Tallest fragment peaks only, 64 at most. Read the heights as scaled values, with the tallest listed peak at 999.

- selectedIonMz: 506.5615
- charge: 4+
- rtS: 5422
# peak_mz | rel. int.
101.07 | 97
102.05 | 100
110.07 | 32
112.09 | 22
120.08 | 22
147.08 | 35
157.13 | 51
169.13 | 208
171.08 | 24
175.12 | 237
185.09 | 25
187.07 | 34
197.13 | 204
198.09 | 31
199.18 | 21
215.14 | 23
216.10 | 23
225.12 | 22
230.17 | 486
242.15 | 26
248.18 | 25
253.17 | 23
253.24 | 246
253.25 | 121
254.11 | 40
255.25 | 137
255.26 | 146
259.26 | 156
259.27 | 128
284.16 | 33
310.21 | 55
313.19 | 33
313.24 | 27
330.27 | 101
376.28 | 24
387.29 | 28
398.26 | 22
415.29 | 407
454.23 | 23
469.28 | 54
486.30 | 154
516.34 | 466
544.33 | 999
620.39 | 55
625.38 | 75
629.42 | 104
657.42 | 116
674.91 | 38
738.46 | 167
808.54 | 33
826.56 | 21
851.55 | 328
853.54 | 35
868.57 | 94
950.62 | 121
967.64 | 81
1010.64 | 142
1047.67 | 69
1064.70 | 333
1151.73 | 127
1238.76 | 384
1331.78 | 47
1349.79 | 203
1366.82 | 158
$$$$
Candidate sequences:
#1 [+229.1629]-KGELQSSPVLIRPTLR, probability 0.85
#2 K[+229.1629]GELQSSPVLIRPTLR, probability 0.10
Positional isomers that this scan does not fully resolve.
Mods: a TMT 6/10/11-plex tag on the N-terminus
Precursor error: +0.8 ppm
Share of listed intensity explained: 79%
Bond coverage: 10 of 15
Peak annotations, taking the likeliest candidate: 101.07 -> Q immonium | 102.05 -> E immonium | 112.09 -> R-NH3 immonium | 169.13 -> internal PV-CO | 175.12 -> y1 | 185.09 -> internal SP | 187.07 -> internal GE | 197.13 -> internal PV | 198.09 -> internal QS-H2O | 215.14 -> internal TL | 216.10 -> internal QS | 230.17 -> whole tag | 242.15 -> internal LQ | 284.16 -> internal SPV | 310.21 -> internal PVL | 330.27 -> a1 | 387.29 -> a2 | 398.26 -> b2-NH3 | 415.29 -> b2 | 469.28 -> y4-NH3 | 486.30 -> y4 | 516.34 -> a3 | 544.33 -> b3 | 625.38 -> y5-NH3 | 629.42 -> a4 | 657.42 -> b4 | 674.91 -> y12-H2O++ | 738.46 -> y6-NH3 | 851.55 -> y7-NH3 | 868.57 -> y7 | 950.62 -> y8-NH3 | 967.64 -> y8 | 1047.67 -> y9-NH3 | 1064.70 -> y9 | 1151.73 -> y10 | 1238.76 -> y11 | 1349.79 -> y12-NH3 | 1366.82 -> y12

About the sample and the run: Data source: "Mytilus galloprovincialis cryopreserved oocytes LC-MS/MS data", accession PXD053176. Sampled organism(s): Mytilus galloprovincialis. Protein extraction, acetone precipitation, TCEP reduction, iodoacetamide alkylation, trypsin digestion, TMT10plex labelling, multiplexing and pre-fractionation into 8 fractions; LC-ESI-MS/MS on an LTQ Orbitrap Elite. The sample: material: oocytes; multiplexed conditions: seawater control, DMSO 1.5 M, ethylene glycol 1.5 M, each cryoprotectant with flash freezing or monitored slow freezing; fraction: 6. Proteolysis was carried out with trypsin. Which instrument? LTQ Orbitrap Elite.